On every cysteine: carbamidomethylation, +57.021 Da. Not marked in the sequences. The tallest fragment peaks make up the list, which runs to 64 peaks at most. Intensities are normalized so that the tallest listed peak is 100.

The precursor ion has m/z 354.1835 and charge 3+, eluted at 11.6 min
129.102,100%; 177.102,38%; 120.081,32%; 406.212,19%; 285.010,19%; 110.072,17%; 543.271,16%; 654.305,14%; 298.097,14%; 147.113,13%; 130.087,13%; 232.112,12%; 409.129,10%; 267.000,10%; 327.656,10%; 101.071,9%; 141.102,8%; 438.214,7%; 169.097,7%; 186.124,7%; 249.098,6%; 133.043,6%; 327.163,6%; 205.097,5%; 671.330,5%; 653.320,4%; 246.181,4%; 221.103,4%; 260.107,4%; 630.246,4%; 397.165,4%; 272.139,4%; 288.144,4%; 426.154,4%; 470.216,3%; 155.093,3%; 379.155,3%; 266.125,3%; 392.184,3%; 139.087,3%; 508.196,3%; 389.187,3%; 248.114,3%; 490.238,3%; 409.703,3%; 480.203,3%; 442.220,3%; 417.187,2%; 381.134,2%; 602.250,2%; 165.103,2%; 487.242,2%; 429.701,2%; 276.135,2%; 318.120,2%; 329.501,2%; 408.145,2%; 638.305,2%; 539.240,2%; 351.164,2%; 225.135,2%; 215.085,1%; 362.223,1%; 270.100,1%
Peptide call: GKGFQHCVK
P(correct): 99%
Molecular formula: C46H73N15O12S | Bond coverage: 7 of 8 | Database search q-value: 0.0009 | Stretches of unproven order: G1-K2
Labelled peaks: 101.071 [immonium Q] | 110.072 [immonium H] | 120.081 [immonium F] | 129.102 [y1-H2O] | 130.087 [y1-NH3] | 133.043 [immonium C(cam)] | 147.113 [y1] | 169.097 [b2-NH3] | 186.124 [b2] | 225.135 [b3-H2O] | 246.181 [y2] | 272.139 [y4++] | 327.656 [y5-NH3++] | 389.187 [y3-NH3] | 397.165 [internal HCV] | 406.212 [y3] | 409.703 [y6++] | 426.154 [internal QHC] | 429.701 [y7-NH3++] | 438.214 [y7++] | 470.216 [internal GFQH] | 543.271 [y4] | 638.305 [b6-NH3] | 654.305 [y5-NH3] | 671.330 [y5]

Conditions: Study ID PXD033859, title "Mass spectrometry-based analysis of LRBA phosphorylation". The sample comes from Mus musculus. Recorded for this sample: strain: HEK293T; extract: trypsin digest. The proteins were cleaved with trypsin. The mass spectrometer used for acquisition was Orbitrap Fusion Lumos.